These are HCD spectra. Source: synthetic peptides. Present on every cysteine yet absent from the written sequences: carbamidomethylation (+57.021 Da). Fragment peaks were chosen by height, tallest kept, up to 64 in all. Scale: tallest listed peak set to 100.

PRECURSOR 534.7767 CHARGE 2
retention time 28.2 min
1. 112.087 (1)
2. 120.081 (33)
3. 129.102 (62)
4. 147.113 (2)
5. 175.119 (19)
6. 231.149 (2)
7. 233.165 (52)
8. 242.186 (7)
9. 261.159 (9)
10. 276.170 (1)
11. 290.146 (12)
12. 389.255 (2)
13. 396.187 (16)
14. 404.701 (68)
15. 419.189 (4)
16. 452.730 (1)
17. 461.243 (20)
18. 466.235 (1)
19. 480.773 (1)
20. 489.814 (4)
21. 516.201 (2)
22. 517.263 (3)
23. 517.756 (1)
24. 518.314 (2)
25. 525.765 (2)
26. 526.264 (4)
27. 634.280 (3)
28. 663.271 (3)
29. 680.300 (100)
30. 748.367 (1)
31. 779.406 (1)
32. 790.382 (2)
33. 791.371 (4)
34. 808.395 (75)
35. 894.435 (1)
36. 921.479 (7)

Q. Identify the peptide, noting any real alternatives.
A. FLKFNEDR, probability 0.99

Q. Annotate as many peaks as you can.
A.
* 175.119 = y1
* 290.146 = y2
* 419.189 = y3
* 680.300 = y5
* 808.395 = y6
* 404.701 = y6^2
* 921.479 = y7
* 461.243 = y7^2
* 261.159 = b2
* 389.255 = b3
* 779.406 = b6
* 894.435 = b7
* 516.201 = y4-NH3
* 663.271 = y5-NH3
* 790.382 = y6-H2O
* 791.371 = y6-NH3
* 396.187 = y6-NH3^2
* 452.730 = y7-NH3^2
* 518.314 = b4-H2O
* 233.165 = a2
* 526.264 = parent-NH3^2
* 242.186 = int LK
* 276.170 = int KF
* 112.087 = imm R-NH3
* 120.081 = imm F

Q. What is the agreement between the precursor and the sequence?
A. Expected m/z 534.7773; deviation -1.1 ppm.

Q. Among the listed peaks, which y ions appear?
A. y1, y2, y3, y5, y6 and y7.